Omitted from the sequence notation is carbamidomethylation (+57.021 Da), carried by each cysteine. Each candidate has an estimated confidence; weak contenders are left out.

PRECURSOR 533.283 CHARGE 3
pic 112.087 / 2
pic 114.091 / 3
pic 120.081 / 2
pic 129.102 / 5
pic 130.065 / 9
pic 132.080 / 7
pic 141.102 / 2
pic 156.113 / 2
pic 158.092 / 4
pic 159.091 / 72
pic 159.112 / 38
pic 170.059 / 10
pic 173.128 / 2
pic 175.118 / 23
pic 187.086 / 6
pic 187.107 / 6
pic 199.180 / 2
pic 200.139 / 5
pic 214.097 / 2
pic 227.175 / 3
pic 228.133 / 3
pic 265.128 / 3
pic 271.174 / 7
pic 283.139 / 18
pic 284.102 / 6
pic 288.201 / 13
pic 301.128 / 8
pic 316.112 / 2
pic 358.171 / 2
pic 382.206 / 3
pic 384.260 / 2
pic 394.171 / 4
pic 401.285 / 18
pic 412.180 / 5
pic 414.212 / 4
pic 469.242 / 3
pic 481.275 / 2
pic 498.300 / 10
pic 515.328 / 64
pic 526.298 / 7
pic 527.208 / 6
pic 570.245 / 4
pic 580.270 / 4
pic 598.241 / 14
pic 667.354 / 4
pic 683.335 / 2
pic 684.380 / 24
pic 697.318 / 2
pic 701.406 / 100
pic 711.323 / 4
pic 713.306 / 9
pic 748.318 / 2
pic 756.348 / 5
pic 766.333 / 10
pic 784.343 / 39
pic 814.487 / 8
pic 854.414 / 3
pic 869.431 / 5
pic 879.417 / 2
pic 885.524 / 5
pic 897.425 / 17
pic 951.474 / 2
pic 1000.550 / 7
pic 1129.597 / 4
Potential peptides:
  SVN(-17.03)GKEDAIWNLLR, uncertain, 50%
  something else, uncertain, 50%
Neutral mass: 1596.827 Da
Identified fragments: R-NH3 immonium = 112.087, y1-NH3 = 158.092, W immonium = 159.091, a2 = 159.112, y1 = 175.118, b2 = 187.107, int LL-CO = 199.180, int NL-CO = 200.139, int LL = 227.175, int NL = 228.133, y2-NH3 = 271.174, int N(-17.03)GK = 283.139, y2 = 288.201, int WN = 301.128, int EDA = 316.112, int VN(-17.03)GK = 382.206, y3-NH3 = 384.260, y3 = 401.285, int N(-17.03)GKE = 412.180, int IWN = 414.212, b5 = 469.242, y4-NH3 = 498.300, y4 = 515.328, b6-H2O = 580.270, y5-NH3 = 684.380, y5 = 701.406, b7 = 713.306, a8 = 756.348, b8-H2O = 766.333, b8 = 784.343, y6 = 814.487, a9 = 869.431, b9-H2O = 879.417, y7 = 885.524, b9 = 897.425, y8 = 1000.550, y9 = 1129.597

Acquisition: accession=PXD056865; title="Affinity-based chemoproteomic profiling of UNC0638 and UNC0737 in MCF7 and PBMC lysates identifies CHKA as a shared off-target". The sample material stems from Homo sapiens. Sample conditions: strain: peripheral blood mononuclear cells; material: whole cell lysate; extract: affinity pull-down on immobilised UNC0965 (biotinylated UNC0638). The protein sample was treated with trypsin for digestion. Measurements were performed with Q Exactive as the instrument. The peak lists were processed by MaxQuant, which moves fragments of known charge to their 1+ m/z.